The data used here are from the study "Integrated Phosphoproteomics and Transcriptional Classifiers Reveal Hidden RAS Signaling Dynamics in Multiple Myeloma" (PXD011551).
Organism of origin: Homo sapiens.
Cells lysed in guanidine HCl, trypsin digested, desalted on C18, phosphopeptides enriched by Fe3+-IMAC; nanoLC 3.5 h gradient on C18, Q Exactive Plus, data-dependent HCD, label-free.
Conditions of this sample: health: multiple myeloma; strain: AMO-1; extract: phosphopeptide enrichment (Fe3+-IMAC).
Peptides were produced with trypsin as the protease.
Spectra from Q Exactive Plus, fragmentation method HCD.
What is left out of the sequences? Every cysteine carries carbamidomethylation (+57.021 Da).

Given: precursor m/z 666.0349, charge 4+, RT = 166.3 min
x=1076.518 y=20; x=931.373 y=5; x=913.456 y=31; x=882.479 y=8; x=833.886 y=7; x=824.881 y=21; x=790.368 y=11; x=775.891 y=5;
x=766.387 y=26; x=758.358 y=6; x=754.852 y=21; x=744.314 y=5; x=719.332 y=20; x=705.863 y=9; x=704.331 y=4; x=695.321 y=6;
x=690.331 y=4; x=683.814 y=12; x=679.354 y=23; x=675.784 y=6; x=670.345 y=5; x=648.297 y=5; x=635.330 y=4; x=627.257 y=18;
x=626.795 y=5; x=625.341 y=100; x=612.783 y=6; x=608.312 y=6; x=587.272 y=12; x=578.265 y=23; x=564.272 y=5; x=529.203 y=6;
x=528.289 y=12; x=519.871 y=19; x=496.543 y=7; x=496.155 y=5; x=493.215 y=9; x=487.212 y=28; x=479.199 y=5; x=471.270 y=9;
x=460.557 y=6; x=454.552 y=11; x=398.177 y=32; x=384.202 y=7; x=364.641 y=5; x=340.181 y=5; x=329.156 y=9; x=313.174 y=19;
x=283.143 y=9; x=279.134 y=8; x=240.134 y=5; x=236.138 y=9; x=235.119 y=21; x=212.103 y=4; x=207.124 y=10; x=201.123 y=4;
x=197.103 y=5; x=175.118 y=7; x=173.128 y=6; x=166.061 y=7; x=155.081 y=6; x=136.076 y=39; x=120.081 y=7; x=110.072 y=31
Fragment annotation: 279.134 -> y2; 679.354 -> y5; 340.181 -> y5^2; 766.387 -> y6; 913.456 -> y7; 1076.518 -> y8; 493.215 -> y11^3; 329.156 -> b3; 496.155 -> b4; 529.203 -> b13^3; 283.143 -> y4-NH3^2; 690.331 -> y11-H3PO4^2; 197.103 -> b2-NH3; 398.177 -> b4-H3PO4; 627.257 -> b11-H3PO4^2; 675.784 -> b12-H3PO4^2; 744.314 -> b13-H3PO4^2; 110.072 -> immonium H; 120.081 -> immonium F; 136.076 -> immonium Y
Sequence: GRDS[Phospho]PYQSRGS[Phospho]PHYFSPFRPY
Confidence: 75%
Lower-ranked matches: GRDS[Phospho]PYQS[Phospho]RGSPHYFSPFRPY (15%); GRDS[Phospho]PY[Phospho]QSRGSPHYFSPFRPY (5%)
Taxon: Homo sapiens